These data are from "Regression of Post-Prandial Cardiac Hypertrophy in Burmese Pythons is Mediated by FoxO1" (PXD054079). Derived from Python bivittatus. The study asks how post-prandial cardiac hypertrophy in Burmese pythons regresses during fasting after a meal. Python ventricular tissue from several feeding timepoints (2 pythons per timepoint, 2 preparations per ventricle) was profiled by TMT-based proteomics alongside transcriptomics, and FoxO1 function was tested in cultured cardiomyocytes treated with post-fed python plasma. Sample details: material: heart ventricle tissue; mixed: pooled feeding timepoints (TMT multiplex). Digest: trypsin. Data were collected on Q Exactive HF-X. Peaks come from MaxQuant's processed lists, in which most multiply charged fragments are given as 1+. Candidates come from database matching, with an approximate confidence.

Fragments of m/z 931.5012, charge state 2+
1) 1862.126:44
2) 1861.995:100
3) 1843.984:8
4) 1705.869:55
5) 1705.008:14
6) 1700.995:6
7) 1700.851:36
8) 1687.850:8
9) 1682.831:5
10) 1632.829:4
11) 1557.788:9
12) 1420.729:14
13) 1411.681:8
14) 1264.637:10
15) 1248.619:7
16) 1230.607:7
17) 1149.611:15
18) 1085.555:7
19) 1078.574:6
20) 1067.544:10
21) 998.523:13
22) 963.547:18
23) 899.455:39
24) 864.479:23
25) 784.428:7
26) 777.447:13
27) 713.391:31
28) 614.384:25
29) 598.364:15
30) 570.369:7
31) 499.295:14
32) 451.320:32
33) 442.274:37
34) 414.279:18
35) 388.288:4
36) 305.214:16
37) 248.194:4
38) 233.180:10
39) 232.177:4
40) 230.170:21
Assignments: y1 +K[+304.2071] 451.32, y2 +Y 614.38, y3 +Y 777.45, y4 +S 864.48, y5 +V 963.55, y6 +D 1078.57, y7 +A 1149.61, y8 +D 1264.64, y10 +GV 1420.73, b1 +[+304.2071]-H 442.27, b2 +G 499.30, b3 +V 598.36, b4 +D 713.39, b5 +A 784.43, b6 +D 899.46, b7 +V 998.52, b8 +S 1085.56, b9 +Y 1248.62, b10 +Y 1411.68, b8-H2O 1067.54, b9-H2O 1230.61, a1 414.28, a3 570.37, parent 1862.00, cleaved tag 305.21
Possible peptides:
1. [+304.2071]-HGVDADVSYYK[+304.2071] [99%]
Elemental formula: C72[13C]14H130N16[15N]4O25; Calculated monoisotopic mass: 1860.9867 Da; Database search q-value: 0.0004; From protein: Dehydrogenase/reductase SDR family member 7 (DHRS7, A0A9F2N9N0); Residues: 321-331; Measured neutral mass: 1860.988 Da